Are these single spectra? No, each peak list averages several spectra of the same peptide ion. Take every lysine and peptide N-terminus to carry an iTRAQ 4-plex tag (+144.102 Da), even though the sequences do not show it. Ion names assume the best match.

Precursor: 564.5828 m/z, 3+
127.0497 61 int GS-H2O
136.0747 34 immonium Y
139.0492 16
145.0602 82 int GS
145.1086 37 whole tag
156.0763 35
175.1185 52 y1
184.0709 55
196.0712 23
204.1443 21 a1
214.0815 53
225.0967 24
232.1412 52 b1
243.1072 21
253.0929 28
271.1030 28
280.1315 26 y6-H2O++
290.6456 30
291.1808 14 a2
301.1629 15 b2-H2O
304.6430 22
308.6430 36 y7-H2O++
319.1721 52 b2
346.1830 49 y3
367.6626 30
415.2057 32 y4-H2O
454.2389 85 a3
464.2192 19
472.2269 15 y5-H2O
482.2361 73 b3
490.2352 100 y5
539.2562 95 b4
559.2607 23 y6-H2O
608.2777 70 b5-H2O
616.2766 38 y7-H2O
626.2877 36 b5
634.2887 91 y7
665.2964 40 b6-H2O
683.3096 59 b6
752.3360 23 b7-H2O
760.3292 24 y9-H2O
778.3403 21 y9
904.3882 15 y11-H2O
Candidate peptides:
#1 SSYGSGSGSGSGSGSGNR: 0.99
Modifications: only the fixed ones
Calculated monoisotopic mass: 1690.7265 Da
Species: Arabidopsis thaliana

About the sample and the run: Sample species: Arabidopsis thaliana. Fragmentation used: HCD.